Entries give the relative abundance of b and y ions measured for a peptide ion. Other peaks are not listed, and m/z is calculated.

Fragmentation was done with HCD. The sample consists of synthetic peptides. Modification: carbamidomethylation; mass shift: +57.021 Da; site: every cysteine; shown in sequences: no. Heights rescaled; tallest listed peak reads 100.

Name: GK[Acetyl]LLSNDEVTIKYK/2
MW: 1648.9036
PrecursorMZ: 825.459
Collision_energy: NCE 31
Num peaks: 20
147.113 4 y1
228.134 100 b2
310.176 15 y2
341.218 61 b3
438.271 21 y3
454.302 4 b4
541.334 1 b5
551.355 8 y4
598.812 5 y10++
652.403 16 y5
655.354 4 y11++
711.896 8 y12++
751.471 5 y6
770.404 1 b7
880.514 9 y7
995.541 5 y8
1109.584 14 y9
1196.616 49 y10
1309.700 32 y11
1422.784 19 y12

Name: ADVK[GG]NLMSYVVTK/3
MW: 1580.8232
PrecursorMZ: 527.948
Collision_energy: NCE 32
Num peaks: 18
147.113 8 y1
187.071 12 b2
248.160 29 y2
286.140 4 b3
347.229 24 y3
378.206 3 b6++
446.297 20 y4
528.278 11 b4
609.361 19 y5
642.321 11 b5
648.853 5 y10++
696.393 100 y6
698.387 10 y11++
755.405 26 b6
827.433 32 y7
940.517 5 y8
973.477 1 b8
1054.560 6 y9

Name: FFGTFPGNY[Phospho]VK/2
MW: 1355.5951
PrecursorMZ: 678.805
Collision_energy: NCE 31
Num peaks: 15
147.113 6 y1
246.181 2 y2
295.144 19 b2
352.166 7 b3
379.168 6 y6++
452.702 4 y7++
453.213 5 b4
489.211 4 y3
603.254 4 y4
660.275 12 y5
757.328 100 y6
904.396 15 y7
1005.444 7 y8
1062.466 29 y9
1209.534 5 y10

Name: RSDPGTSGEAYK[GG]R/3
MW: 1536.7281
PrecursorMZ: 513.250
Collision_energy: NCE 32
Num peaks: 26
175.119 14 y1
228.614 2 b4++
244.140 2 b2
257.124 5 b5++
290.664 8 y3++
307.648 6 b6++
326.182 10 y4++
359.167 90 b3
390.704 2 y5++
417.257 29 y2
419.214 4 y6++
444.196 2 b9++
456.220 3 b4
462.730 4 y7++
513.242 55 b5
580.320 82 y3
590.291 2 y10++
614.289 36 b6
651.357 100 y4
701.321 17 b7
758.343 37 b8
780.400 31 y5
837.421 47 y6
887.385 25 b9
924.453 28 y7
958.422 7 b10

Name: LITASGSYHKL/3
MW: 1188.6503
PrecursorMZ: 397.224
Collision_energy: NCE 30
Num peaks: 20
132.102 7 y1
227.175 27 b2
260.197 30 y2
280.663 2 y4++
324.179 4 y5++
328.223 3 b3
352.690 12 y6++
396.206 50 y7++
397.256 34 y3
431.725 26 y8++
482.248 29 y9++
529.785 6 b10++
538.790 4 y10++
560.319 9 y4
647.351 11 y5
704.373 30 y6
791.405 100 y7
793.409 6 b8
862.442 29 y8
963.489 9 y9

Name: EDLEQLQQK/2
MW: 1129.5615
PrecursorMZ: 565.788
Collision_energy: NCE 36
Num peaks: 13
147.113 36 y1
245.077 100 b2
275.171 56 y2
358.161 20 b3
403.230 39 y3
487.203 7 b4
516.314 85 y4
615.262 3 b5
644.373 62 y5
728.346 1 b6
773.415 67 y6
886.499 22 y7
1001.526 6 y8

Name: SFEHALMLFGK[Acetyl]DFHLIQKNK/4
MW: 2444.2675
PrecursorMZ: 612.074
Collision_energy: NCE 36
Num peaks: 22
147.113 18 y1
261.156 41 y2
343.169 17 b6++
389.251 18 y3
501.209 19 b4
506.281 5 y12+++
514.306 14 y8++
517.309 19 y4
571.819 12 y9++
572.246 79 b5
630.393 22 y5
656.872 16 y10++
685.330 100 b6
686.349 40 b17+++
743.477 16 y6
758.917 69 y12++
815.459 6 y13++
816.371 82 b7
880.536 15 y7
929.455 25 b8
1027.605 11 y8
1142.632 6 y9

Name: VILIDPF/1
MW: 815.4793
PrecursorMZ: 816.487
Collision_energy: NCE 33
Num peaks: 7
166.086 3 y1
213.160 100 b2
263.139 89 y2
326.244 78 b3
378.166 30 y3
439.328 5 b4
554.355 6 b5

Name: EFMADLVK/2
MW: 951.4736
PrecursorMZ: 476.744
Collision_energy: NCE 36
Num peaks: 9
147.113 64 y1
246.181 58 y2
277.118 9 b2
338.689 1 y6++
359.265 35 y3
474.292 36 y4
545.329 100 y5
676.370 49 y6
823.438 2 y7

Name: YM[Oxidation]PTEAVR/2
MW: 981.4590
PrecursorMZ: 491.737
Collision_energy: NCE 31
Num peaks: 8
175.119 4 y1
311.106 9 b2
336.687 6 y6++
345.224 4 y3
410.205 2 y7++
474.267 3 y4
575.315 5 y5
672.367 100 y6

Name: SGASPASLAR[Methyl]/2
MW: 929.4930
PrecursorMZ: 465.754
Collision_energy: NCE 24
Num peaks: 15
145.061 11 b2
189.135 1 y1
216.098 23 b3
260.172 2 y2
303.130 24 b4
314.692 51 y6++
358.208 25 y7++
373.256 3 y3
393.727 1 y8++
400.183 1 b5
460.288 8 y4
531.325 9 y5
628.378 100 y6
715.410 21 y7
786.447 5 y8

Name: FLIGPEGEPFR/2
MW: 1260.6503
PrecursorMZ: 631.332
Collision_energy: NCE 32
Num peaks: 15
175.119 3 y1
261.160 69 b2
374.244 2 b3
416.203 47 y7++
419.240 19 y3
431.265 3 b4
444.714 14 y8++
501.256 6 y9++
548.283 3 y4
605.304 25 y5
734.347 9 y6
831.400 39 y7
888.421 100 y8
1001.505 40 y9
1114.589 1 y10

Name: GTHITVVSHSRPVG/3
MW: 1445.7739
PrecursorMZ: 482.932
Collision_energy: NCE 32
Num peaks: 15
159.076 12 b2
272.160 3 y3
326.680 2 y6++
370.196 3 y7++
409.219 7 b4
419.730 4 y8++
469.264 2 y9++
515.294 2 y5
519.788 8 y10++
576.330 3 y11++
588.318 100 b11++
644.860 22 y12++
652.353 24 y6
739.385 4 y7
838.453 3 y8